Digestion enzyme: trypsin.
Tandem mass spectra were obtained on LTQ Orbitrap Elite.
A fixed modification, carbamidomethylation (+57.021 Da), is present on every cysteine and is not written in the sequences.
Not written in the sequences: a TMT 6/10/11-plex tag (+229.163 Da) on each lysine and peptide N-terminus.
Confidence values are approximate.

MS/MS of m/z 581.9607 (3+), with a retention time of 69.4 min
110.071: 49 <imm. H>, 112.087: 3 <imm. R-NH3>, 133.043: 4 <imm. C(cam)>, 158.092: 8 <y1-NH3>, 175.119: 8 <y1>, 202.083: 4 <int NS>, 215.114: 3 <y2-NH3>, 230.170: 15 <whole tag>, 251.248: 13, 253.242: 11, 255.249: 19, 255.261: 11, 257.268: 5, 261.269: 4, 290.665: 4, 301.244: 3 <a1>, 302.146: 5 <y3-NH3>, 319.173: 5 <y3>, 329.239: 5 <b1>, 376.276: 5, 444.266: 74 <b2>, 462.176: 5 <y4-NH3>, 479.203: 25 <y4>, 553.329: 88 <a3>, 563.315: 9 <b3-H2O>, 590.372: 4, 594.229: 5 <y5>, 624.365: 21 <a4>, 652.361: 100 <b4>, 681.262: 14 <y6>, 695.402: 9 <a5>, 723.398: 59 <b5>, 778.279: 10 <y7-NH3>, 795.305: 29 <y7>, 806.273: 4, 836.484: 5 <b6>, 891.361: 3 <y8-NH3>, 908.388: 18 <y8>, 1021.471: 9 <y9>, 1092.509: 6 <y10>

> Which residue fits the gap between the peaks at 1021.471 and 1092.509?
The gap comes to 71.038. The residue that fits is alanine (A), residue mass 71.037.

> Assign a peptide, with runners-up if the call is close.
VDHAALLNSDCSGR, secure

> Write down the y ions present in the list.
y1, y3, y4, y5, y6, y7, y8, y9 and y10.

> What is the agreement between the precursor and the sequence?
Compared with the calculated m/z (581.9597), the error amounts to +1.7 ppm.